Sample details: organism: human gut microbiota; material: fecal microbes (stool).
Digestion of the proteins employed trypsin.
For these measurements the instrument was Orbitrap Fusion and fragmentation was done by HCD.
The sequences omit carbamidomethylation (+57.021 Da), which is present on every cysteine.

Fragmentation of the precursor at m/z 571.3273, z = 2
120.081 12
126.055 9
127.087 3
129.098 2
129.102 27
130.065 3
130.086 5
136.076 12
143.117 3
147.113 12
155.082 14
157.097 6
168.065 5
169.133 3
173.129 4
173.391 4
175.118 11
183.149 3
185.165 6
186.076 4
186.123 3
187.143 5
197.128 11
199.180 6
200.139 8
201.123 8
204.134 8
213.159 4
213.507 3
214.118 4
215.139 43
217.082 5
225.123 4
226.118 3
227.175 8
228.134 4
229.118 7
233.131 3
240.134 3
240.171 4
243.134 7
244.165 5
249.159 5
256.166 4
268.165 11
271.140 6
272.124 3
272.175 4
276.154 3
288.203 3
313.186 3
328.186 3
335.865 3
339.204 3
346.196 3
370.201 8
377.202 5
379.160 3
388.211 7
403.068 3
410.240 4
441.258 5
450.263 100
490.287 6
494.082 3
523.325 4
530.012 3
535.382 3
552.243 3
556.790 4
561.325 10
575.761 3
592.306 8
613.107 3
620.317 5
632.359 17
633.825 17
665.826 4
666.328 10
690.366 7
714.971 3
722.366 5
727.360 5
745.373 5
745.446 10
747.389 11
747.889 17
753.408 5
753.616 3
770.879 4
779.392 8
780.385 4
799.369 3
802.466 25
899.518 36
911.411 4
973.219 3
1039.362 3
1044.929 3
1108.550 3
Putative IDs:
1. ELPGLAALTEK (confidence 70%)
2. ELPGIAALTEK (confidence 25%)
The sequence fits with Ile and with Leu.
Measured neutral mass: 1140.640 Da
Peak identities, assuming the first: y1-H2O 129.102 | y1-NH3 130.086 | y1 147.113 | a2 215.139 | b2-H2O 225.123 | b2 243.134 | int(LAA) 256.166 | int(LPG) 268.165 | y2 276.154 | int(GLAA) 313.186 | int(PGLA) 339.204 | y3 377.202 | int(PGLAA) 410.240 | y9-H2O(2+) 441.258 | y9(2+) 450.263 | y4 490.287 | int(PGLAAL) 523.325 | y5 561.325 | y6 632.359 | y7 745.446 | y8 802.466 | y9 899.518